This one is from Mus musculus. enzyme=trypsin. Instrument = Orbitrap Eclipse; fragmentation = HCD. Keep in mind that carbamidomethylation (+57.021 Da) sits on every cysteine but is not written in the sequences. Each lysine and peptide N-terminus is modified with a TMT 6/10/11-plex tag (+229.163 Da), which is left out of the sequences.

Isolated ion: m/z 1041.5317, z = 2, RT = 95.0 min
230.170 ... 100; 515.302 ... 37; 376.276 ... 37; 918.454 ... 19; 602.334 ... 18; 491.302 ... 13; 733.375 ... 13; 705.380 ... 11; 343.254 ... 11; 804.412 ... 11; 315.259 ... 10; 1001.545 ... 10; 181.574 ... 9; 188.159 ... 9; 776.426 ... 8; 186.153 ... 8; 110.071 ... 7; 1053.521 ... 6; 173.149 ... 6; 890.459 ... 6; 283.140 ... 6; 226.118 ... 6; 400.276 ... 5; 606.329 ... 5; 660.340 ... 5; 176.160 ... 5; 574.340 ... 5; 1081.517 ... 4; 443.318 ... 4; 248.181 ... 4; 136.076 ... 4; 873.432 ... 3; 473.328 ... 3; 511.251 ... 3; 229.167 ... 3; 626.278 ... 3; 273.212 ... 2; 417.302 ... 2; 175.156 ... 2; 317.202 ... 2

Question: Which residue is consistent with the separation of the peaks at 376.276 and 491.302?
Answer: Measured gap 115.026 versus residue mass 115.027: a match to aspartate (D).

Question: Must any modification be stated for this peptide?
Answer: No.

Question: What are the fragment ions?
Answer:
* 376.28 = y(1) +K
* 491.30 = y(2) +D
* 606.33 = y(3) +D
* 1001.55 = y(7)
* 343.25 = b(1) +L
* 400.28 = b(2) +G
* 515.30 = b(3) +D
* 602.33 = b(4) +S
* 733.38 = b(5) +M
* 804.41 = b(6) +A
* 918.45 = b(7) +N
* 1081.52 = b(8) +Y
* 315.26 = a(1)
* 574.34 = a(4)
* 705.38 = a(5)
* 890.46 = a(7)
* 1053.52 = a(8)
* 226.12 = int. PQ
* 283.14 = int. PQG
* 511.25 = int. PQGLD
* 626.28 = int. PQGLDD
* 136.08 = Y immonium
* 230.17 = cleaved tag

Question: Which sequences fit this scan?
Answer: LGDSMANYPQGLDDK (99%)

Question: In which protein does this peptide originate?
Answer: Neuritin (Nrn1, Q8CFV4), residues 45 to 59.

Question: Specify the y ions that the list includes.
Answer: y1, y2, y3 and y7.